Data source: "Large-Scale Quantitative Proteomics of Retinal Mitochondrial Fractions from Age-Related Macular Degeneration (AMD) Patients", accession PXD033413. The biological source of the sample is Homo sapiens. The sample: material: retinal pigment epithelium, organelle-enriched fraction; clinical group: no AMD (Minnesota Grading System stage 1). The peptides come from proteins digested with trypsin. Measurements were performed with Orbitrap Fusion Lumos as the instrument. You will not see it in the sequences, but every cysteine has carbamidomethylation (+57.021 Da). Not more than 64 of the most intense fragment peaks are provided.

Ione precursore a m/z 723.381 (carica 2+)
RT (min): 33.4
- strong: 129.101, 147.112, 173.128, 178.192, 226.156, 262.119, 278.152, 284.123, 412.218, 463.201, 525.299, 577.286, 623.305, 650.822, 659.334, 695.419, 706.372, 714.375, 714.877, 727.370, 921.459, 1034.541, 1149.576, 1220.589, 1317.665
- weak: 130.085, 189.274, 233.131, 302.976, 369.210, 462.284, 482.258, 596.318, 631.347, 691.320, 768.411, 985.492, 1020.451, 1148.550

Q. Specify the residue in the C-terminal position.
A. Lysine, symbol K.

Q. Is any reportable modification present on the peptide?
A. None.

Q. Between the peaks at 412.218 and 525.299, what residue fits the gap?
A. The difference is 113.081, which corresponds to leucine or isoleucine (L/I), residue mass 113.084.

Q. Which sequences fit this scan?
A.
#1 KPADIPNRFEMK (99%)

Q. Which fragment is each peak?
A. 129.10: y1-H2O+; 130.09: y1-NH3+; 147.11: y1+; 226.16: b2+; 278.15: y2+; 284.12: int(PAD); 412.22: b4+; 525.30: b5+; 650.82: y11-NH3++; 659.33: y11++; 714.38: precursor-H2O++; 714.88: precursor-NH3++; 921.46: y7+; 1034.54: y8+; 1149.58: y9+; 1220.59: y10+; 1317.67: y11+

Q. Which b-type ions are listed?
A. b2, b4 and b5.